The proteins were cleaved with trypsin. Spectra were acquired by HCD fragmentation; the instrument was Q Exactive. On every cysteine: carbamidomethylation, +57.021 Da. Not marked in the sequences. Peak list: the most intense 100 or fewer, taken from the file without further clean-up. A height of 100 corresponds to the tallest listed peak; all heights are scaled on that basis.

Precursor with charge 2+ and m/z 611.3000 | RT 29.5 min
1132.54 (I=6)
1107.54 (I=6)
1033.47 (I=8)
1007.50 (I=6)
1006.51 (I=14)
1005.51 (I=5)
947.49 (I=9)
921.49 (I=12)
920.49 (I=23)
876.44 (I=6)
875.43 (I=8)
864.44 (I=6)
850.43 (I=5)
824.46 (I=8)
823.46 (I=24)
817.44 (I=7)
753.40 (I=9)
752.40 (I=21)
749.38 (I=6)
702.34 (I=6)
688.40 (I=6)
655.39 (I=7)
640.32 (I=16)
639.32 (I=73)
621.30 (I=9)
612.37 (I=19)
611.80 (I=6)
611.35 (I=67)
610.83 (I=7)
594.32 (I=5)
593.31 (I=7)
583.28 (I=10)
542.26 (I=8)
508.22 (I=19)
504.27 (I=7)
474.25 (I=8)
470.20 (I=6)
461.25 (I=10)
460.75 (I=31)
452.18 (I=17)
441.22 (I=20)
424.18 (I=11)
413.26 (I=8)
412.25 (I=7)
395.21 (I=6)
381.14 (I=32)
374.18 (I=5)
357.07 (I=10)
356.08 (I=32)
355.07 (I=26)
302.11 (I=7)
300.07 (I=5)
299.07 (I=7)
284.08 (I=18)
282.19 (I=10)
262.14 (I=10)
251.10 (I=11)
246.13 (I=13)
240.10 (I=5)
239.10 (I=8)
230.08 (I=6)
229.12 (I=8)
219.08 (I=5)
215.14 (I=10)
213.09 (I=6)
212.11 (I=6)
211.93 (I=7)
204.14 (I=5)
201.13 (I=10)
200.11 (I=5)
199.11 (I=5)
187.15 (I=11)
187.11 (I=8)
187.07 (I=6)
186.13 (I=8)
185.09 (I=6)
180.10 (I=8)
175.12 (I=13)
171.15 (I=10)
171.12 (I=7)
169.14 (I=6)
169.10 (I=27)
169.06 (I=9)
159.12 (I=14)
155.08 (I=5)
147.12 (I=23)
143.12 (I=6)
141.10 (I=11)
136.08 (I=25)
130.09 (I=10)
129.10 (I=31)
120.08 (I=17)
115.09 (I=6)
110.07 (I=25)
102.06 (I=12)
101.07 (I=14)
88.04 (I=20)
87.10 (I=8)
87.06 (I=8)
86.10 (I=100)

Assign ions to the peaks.
- imm. L/I, 86.10
- imm. L/I iso1, 87.10
- imm. D, 88.04
- a(1), 102.06
- imm. H, 110.07
- b(2)-H2O, 169.06
- b(2), 187.07
- y(2)-H2O, 229.12
- int PAL, 282.19
- b(3), 302.11
- b(4)-H2O, 381.14
- y(4), 441.22
- b(5)-H2O, 452.18
- y(9)++, 460.75
- y(9)++ iso1, 461.25
- b(5), 470.20
- int PTHGD, 508.22
- y(5), 542.26
- b(6), 583.28
- y(6)-H2O, 621.30
- y(6), 639.32
- y(6) iso1, 640.32
- y(7), 752.40
- y(7) iso1, 753.40
- y(9), 920.49

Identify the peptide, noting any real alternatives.
EGDPALPTHGDL
Conf.: 0.99
Could also be: none found

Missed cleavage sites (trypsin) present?
No, none.